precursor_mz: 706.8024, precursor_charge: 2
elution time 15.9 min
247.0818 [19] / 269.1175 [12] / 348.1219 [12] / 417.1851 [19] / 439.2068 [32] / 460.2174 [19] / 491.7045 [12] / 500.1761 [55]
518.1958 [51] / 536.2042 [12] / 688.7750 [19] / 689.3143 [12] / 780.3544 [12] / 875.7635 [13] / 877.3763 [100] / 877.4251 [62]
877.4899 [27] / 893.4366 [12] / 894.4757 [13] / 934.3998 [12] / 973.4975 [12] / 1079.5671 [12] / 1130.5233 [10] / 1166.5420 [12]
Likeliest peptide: MDSTTPPYSEER 0.90
Molecular formula: C58H89N15O24S | Calculated monoisotopic mass: 1411.5926 Da | Precursor error: -1.6 ppm | Share of listed intensity explained: 35% | Backbone bonds with an ion: 3 of 11 | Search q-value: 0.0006 | Measured neutral mass: 1411.590 Da
Peak assignments:
780.3544	y(6)
877.4251	y(7)
439.2068	y(7) 2+
1166.5420	y(10)
247.0818	b(2)
536.2042	b(5)
518.1958	b(5)-H2O

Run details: The sample was prepared from Opisthorchis viverrini. Digestion: trypsin. The peptides were measured on TripleTOF 6600.